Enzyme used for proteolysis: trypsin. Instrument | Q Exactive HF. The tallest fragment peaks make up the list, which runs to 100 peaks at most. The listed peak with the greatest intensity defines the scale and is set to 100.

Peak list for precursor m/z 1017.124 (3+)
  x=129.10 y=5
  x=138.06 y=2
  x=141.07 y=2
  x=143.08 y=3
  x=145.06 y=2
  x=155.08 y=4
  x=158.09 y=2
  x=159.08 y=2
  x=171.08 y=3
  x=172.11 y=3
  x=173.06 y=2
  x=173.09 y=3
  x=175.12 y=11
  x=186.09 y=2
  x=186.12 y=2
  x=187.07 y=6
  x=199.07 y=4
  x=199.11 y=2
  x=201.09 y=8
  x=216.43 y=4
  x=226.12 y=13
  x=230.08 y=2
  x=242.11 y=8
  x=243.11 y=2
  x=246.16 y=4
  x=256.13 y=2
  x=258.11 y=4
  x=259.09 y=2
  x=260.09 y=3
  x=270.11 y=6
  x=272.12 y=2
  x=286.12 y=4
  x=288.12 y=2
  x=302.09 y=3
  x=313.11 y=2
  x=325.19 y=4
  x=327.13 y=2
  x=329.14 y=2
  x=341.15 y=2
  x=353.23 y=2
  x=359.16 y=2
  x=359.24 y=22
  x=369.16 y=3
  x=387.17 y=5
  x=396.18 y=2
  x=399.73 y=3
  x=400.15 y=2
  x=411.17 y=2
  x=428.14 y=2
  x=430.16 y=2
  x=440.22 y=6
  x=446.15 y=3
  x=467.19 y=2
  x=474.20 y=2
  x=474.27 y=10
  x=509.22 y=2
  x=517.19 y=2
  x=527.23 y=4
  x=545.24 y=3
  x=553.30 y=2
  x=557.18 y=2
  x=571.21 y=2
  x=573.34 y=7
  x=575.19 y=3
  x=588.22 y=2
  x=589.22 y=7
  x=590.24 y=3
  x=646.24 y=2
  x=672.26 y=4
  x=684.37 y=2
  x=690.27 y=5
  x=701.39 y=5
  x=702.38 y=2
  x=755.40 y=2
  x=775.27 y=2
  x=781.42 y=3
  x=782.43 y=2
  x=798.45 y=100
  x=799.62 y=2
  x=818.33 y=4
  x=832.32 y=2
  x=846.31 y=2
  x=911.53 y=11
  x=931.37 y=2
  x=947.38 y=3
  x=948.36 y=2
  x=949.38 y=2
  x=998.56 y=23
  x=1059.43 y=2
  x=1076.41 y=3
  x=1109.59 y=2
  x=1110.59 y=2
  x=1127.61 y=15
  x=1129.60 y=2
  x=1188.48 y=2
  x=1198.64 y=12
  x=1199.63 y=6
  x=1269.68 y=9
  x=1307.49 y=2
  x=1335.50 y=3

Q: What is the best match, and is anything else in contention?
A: ASTPGMTSDTGAEESGDGEAAESLPQVDLAR
How sure: secure, 99%
Other contenders: -

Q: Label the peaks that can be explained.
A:
141.07 b2-H2O
143.08 internal-AA
145.06 internal-SG
155.08 internal-PG
158.09 y1-NH3
159.08 b2
173.06 internal-GD
173.09 internal-AE-CO
175.12 y1
187.07 internal-GE
199.11 internal-TP
201.09 internal-AE
226.12 internal-PQ
230.08 internal-GDG
242.11 b3-H2O
246.16 y2
256.13 internal-TPG
258.11 internal-GAE
259.09 internal-EE
260.09 internal-SGD
270.11 internal-AES-H2O
272.12 internal-EAA
286.12 internal-PGM
288.12 internal-AES
325.19 internal-PQV
329.14 internal-GEAA
359.24 y3
396.18 b5-H2O
399.73 y7++
440.22 internal-PQVD
474.27 y4
527.23 b6-H2O
545.24 b6
553.30 internal-PQVDL
573.34 y5
684.37 y6-NH3
701.39 y6
781.42 y7-NH3
798.45 y7
911.53 y8
931.37 b10-H2O
998.56 y9
1059.43 b12-H2O
1109.59 y10-H2O
1110.59 y10-NH3
1127.61 y10
1188.48 b13-H2O
1198.64 y11
1269.68 y12